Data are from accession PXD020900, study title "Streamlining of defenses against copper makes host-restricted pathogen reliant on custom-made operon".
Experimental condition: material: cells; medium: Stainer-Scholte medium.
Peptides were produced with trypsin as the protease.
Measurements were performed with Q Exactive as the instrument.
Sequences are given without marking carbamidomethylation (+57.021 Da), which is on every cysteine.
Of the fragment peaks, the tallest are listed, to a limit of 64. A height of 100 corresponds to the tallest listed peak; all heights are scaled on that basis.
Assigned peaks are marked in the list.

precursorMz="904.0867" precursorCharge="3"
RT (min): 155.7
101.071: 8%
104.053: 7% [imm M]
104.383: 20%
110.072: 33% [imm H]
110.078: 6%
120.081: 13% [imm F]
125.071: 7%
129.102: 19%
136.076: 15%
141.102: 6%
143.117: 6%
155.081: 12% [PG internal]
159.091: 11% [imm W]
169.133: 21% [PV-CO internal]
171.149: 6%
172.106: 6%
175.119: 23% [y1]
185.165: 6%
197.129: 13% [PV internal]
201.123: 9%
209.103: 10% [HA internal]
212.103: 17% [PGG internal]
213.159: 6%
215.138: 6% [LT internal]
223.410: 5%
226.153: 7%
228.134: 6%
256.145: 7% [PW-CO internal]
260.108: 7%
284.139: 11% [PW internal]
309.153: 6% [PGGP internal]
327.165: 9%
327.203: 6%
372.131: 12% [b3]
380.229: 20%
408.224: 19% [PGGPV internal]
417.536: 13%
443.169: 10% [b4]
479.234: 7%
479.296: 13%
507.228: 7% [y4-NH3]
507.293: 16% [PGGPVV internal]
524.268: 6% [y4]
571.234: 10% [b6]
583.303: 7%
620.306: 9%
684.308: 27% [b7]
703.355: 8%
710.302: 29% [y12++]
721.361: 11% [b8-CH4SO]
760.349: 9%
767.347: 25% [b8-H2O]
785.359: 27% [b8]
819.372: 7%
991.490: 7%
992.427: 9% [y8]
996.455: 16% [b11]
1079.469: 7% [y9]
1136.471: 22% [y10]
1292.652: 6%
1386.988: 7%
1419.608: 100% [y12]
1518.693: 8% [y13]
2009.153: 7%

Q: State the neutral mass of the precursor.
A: Neutral mass = 3 × (m/z − 1.00728) = 2709.238 Da.

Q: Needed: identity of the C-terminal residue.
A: Arginine, symbol R.

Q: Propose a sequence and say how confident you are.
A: SM(+15.99)HAGALTPGGPVVPWGSGNHCAMFR
Probability: 99%

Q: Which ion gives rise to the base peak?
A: That peak, m/z 1419.608, is y12: the last 12 residues (PWGSGNHCAMFR), charge 1+.

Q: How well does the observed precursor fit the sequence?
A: Against the calculated m/z of 904.0860, the error is +0.7 ppm.

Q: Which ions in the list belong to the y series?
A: y1, y4, y8, y9, y10, y12 and y13.